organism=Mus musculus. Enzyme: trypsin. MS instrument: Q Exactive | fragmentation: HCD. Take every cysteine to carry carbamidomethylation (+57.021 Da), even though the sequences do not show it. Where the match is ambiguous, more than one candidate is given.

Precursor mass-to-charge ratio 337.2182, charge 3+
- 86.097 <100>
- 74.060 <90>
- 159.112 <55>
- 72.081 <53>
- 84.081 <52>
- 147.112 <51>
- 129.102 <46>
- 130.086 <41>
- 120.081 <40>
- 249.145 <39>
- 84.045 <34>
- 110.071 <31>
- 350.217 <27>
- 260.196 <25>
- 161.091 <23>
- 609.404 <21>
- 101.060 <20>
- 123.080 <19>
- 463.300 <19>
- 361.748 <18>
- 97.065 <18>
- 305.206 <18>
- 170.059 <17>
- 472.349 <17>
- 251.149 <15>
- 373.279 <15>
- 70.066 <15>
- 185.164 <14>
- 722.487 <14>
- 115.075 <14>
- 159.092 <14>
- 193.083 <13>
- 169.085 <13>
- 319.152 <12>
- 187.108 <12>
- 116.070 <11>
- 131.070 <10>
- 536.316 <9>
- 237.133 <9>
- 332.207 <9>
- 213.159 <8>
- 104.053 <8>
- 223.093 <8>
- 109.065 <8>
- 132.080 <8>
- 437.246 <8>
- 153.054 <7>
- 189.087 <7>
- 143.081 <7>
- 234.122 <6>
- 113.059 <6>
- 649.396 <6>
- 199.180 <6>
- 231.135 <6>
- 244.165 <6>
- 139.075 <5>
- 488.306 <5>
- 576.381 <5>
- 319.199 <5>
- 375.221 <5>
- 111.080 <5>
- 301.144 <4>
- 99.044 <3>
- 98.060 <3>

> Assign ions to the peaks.
147.112 y1 +K, 74.060 y1²⁺, 260.196 y2 +I, 373.279 y3 +L, 472.349 y4 +V, 609.404 y5 +H, 305.206 y5²⁺, 722.487 y6 +L, 361.748 y6²⁺, 189.087 b2 +TS, 129.102 y1-H2O, 130.086 y1-NH3, 161.091 a2, 159.112 SV-CO internal, 185.164 VL-CO internal, 187.108 SV internal, 213.159 VL internal, 237.133 HV internal, 251.149 LH internal, 350.217 VLH internal, 437.246 SVLH internal, 463.300 LHVL internal, 72.081 imm(V), 84.081 imm(K-NH3), 86.097 imm(L/I), 110.071 imm(H)

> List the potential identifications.
TSVLHVLIK (confidence 0.99)